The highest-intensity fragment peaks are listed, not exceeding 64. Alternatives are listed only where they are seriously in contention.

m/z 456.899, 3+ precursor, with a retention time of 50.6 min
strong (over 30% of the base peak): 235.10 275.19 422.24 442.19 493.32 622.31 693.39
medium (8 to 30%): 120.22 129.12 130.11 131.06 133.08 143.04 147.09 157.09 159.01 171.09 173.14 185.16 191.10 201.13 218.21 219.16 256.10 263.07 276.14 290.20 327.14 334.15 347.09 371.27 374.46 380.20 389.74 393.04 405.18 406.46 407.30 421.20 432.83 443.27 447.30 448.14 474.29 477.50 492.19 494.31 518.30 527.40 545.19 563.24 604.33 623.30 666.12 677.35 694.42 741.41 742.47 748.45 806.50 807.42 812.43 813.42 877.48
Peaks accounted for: 120.22 is immonium F; 129.12 is y1-H2O; 131.06 is a2; 147.09 is y1; 159.01 is b2; 201.13 is y2-NH3; 218.21 is y2; 256.10 is b3-H2O; 275.19 is y3; 374.46 is b8++; 405.18 is y4-NH3; 421.20 is b4; 422.24 is y4; 474.29 is b10++ or b5-H2O; 492.19 is b5; 493.32 is y5; 494.31 is y5 M+1; 563.24 is b6; 604.33 is y6-H2O; 622.31 is y6; 623.30 is y6 M+1; 693.39 is y7; 694.42 is y7 M+1; 806.50 is y8; 807.42 is y8 M+1; 877.48 is y9
Best match: GTDFAALAEAFGAK
Reliability: 0.99
Modified residues: none | Formula: C62H93N15O20 | Monoisotopic mass: 1367.6721 Da | Share of listed intensity explained: 49% | Cleavages seen: 11 of 13 | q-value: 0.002 | Source protein: Acetolactate synthase (Ccel_0303, B8I5B0) | Organism: Ruminiclostridium cellulolyticum | Observed mass: 1367.675 Da | Residues the ladder does not order: G1-T2, D3-F4

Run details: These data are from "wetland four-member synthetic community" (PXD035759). Sample details: organism: Ruminiclostridium cellulolyticum + Desulfovibrio vulgaris + Methanospirillum hungatei + Methanosaeta concilii; strain: H10 + Hildenborough + JF-1 + GP6; material: cells (quad-culture cell pellet); medium: modified VM medium with 10 g/L cellulose. Protease used: trypsin. MS/MS on LTQ Orbitrap Elite, fragmentation by HCD. Fragments were measured at unit resolution, so match them within 0.5 m/z.